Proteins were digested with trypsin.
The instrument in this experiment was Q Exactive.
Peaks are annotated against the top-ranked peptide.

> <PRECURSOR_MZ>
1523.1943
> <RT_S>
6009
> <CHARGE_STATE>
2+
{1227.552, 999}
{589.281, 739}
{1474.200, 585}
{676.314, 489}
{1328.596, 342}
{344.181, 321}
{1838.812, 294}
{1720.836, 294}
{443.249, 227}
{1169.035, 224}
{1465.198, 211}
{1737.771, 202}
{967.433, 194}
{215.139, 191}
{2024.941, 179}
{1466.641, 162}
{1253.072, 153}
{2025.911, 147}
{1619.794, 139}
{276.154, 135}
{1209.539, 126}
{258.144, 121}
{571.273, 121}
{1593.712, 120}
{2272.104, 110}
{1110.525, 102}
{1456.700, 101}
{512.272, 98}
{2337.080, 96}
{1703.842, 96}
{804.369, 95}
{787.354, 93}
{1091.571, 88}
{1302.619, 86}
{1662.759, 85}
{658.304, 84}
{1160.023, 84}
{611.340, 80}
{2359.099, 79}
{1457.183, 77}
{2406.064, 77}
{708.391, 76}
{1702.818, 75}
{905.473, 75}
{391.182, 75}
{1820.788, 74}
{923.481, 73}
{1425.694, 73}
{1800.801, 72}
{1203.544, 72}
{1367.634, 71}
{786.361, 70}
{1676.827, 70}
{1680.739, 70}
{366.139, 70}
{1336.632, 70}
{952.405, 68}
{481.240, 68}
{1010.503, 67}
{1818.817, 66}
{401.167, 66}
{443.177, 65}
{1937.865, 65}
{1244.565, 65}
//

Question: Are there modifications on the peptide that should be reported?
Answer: Yes (phosphorylation on S6).

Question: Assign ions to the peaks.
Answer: y2 +EK 276.154; y3 +D 391.182; y5 +PT 589.281; y6 +S 676.314; y7 +Q 804.369; y8 +Y 967.433; y10 +PY 1227.552; y11 +T 1328.596; y14 +AGH 1593.712; y15 +S 1680.739; y16 +G 1737.771; y17 +T 1838.812; y18 +V 1937.865; y22^2+ 1169.035; b2 +TL 215.139; b3 +E 344.181; b4 +V 443.249; b18 1818.817; y2-H2O 258.144; y5-H2O 571.273; y6-H2O 658.304; y7-H2O 786.361; y10-H2O 1209.539; y17-H2O 1820.788; y22-H2O^2+ 1160.023; y23-H3PO4 2406.064; y23-H3PO4^2+ 1203.544; y24-H3PO4^2+ 1253.072; y25-H3PO4^2+ 1302.619; b6-H3PO4 611.340; b7-H3PO4 708.391; b9-H3PO4 923.481; b10-H3PO4 1010.503; b17-H3PO4 1619.794; b18-H3PO4 1720.836; b18-H2O 1800.801; b23-H3PO4 2359.099; b26-H3PO4^2+ 1336.632; parent-H3PO4^2+ 1474.200; internal VVS(+79.97) 366.139; internal SPTD 401.167; internal PTDE 443.177

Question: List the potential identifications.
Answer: TLEVVS(+79.97)PSQSVTGSAGHTPYYQSPTDEK
Assignment confidence: 95%
Also possible: none close

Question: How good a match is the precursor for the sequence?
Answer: Expected m/z 1523.1899; deviation +2.9 ppm.

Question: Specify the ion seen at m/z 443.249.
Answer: The peak at m/z 443.249 is b4: the first 4 residues (TLEV), charge 1+.

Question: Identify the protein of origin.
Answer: Microtubule-associated protein 1B (Map1b, P15205, Rattus norvegicus), residues 1310 to 1337; the same sequence is also encoded elsewhere (other genes: 2).